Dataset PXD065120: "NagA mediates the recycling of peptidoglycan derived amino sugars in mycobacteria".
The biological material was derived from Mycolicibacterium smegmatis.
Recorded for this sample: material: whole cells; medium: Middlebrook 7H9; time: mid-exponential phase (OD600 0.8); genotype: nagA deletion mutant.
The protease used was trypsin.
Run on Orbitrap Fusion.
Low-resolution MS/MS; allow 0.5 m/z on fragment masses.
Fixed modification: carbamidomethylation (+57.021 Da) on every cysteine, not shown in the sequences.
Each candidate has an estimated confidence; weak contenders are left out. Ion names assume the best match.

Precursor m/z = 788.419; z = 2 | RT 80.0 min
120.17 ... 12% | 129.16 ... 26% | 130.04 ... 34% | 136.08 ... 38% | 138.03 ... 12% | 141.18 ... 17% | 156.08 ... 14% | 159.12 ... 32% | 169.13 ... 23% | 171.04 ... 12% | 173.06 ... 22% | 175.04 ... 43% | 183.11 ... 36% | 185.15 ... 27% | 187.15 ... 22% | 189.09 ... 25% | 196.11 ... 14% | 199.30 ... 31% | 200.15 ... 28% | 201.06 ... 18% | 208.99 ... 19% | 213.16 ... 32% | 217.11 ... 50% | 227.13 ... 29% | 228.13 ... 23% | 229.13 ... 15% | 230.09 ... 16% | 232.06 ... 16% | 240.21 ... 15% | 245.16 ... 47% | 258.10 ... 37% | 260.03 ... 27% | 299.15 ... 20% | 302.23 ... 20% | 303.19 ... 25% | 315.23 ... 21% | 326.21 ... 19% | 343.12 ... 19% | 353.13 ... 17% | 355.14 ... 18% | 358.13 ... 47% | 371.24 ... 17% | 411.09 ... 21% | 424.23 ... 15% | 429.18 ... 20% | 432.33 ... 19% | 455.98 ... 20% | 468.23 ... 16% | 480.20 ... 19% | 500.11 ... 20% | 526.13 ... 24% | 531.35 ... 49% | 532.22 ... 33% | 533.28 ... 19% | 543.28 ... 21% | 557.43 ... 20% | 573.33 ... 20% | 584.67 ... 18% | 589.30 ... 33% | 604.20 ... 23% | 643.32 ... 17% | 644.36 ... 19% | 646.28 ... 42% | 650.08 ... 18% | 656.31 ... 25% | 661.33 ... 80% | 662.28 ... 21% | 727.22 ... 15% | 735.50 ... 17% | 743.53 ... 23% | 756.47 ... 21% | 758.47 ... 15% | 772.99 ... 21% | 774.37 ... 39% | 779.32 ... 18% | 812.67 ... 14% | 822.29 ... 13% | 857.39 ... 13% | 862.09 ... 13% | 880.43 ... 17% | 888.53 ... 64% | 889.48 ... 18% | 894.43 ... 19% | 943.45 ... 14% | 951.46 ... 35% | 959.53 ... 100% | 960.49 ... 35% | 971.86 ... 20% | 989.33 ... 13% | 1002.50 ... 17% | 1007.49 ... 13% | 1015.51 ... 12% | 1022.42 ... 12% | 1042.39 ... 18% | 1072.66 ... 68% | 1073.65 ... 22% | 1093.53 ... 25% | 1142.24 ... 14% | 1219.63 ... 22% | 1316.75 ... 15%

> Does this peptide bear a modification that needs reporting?
None.

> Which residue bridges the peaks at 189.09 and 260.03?
The separation is 70.94, consistent with alanine (A) at residue mass 71.04.

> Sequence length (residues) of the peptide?
Its length is 16 residues.

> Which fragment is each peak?
- 175.04: y(1)
- 432.33: y(4)
- 604.20: y(6)
- 661.33: y(7)
- 774.37: y(8)
- 888.53: y(9)
- 959.53: y(10)
- 1072.66: y(11)
- 1219.63: y(12)
- 1316.75: y(13)
- 189.09: b(2)
- 260.03: b(3)
- 643.32: y(7)-H2O
- 644.36: y(7)-NH3
- 756.47: y(8)-H2O
- 171.04: b(2)-H2O
- 232.06: a(3)
- 589.30: a(6)
- 779.32: prec-H2O++
- 120.17: F immonium
- 662.28: y(7) isotope
- 889.48: y(9) isotope
- 960.49: y(10) isotope

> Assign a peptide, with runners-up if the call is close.
MGAPFLANIGTASAVR, 0.99

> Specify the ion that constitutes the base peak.
The ion observed at m/z 959.53 is y(10). It represents the last 10 residues (ANIGTASAVR), charge 1+.

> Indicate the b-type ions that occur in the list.
b2 and b3.

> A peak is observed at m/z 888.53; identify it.
The peak at m/z 888.53 is the ion y(9), which here means the last 9 residues (NIGTASAVR), charge 1+.

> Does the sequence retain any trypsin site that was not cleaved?
No site was missed.